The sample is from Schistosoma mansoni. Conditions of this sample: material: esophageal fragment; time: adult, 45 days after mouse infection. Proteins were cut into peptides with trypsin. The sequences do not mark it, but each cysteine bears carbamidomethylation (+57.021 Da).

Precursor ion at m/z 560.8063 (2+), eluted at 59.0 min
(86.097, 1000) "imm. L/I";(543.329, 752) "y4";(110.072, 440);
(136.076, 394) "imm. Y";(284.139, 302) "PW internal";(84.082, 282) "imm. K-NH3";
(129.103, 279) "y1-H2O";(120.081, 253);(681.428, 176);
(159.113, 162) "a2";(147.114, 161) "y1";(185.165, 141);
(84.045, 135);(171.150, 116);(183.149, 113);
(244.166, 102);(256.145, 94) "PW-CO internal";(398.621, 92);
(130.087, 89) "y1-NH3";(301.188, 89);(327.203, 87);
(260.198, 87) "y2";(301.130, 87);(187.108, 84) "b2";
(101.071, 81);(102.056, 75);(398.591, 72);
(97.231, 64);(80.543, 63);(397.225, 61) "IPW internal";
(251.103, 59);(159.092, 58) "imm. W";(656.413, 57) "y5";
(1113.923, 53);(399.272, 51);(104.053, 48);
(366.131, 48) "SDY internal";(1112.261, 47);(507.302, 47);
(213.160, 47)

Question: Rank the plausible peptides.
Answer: VSDYIPWIK
Estimated confidence: 99%